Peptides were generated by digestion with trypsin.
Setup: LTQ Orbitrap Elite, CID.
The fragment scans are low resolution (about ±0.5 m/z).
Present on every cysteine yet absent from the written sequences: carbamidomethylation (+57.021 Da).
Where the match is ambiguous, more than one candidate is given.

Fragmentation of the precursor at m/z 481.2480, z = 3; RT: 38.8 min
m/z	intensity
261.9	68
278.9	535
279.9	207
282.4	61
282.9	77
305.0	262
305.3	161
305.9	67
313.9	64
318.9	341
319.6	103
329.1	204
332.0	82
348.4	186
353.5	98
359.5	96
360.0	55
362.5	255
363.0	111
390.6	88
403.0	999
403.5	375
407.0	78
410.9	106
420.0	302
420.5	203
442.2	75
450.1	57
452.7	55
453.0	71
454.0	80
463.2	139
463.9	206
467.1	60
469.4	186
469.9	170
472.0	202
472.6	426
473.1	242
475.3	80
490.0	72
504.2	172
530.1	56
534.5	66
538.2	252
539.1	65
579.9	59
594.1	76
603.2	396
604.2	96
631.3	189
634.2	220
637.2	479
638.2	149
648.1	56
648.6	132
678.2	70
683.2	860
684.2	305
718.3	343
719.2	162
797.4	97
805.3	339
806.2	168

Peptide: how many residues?
13 amino acid residues.

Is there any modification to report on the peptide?
No, there is none to report.

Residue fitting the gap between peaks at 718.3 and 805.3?
Gap of 87.0 observed, consistent with residue mass 87.0 for serine (S).

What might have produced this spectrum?
VHGPFVSDVEVEK
Certainty: 99%

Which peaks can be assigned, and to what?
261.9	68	?
278.9	535	?
279.9	207	?
282.4	61	?
282.9	77	?
305.0	262	?
305.3	161	?
305.9	67	?
313.9	64	?
318.9	341	b6++
319.6	103	?
329.1	204	?
332.0	82	?
348.4	186	?
353.5	98	?
359.5	96	y6++
360.0	55	?
362.5	255	b7++
363.0	111	?
390.6	88	?
403.0	999	y7++
403.5	375	?
407.0	78	?
410.9	106	?
420.0	302	b8++
420.5	203	?
442.2	75	?
450.1	57	?
452.7	55	y8++
453.0	71	?
454.0	80	?
463.2	139	?
463.9	206	?
467.1	60	?
469.4	186	?
469.9	170	b9++
472.0	202	?
472.6	426	?
473.1	242	?
475.3	80	precursor-H2O+++
490.0	72	?
504.2	172	y4
530.1	56	?
534.5	66	?
538.2	252	b5
539.1	65	b5 isotope
579.9	59	?
594.1	76	?
603.2	396	y5 or y11++
604.2	96	?
631.3	189	?
634.2	220	?
637.2	479	b6
638.2	149	b6 isotope
648.1	56	?
648.6	132	?
678.2	70	?
683.2	860	?
684.2	305	?
718.3	343	y6
719.2	162	y6 isotope
797.4	97	?
805.3	339	y7
806.2	168	y7 isotope

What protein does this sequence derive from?
S-DNA-T family DNA segregation ATPase FtsK/SpoIIIE (GGI64_005905, A0A7Z0E5B8, Rhizobium leguminosarum), residues 666 to 678; number of other genes with the same peptide: 20.

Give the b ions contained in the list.
b5, b6, b7, b8 and b9.

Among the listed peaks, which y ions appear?
y4, y6, y7 and y8.

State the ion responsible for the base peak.
The signal at m/z 403.0 corresponds to y7++, namely the last 7 residues (SDVEVEK), charge 2+.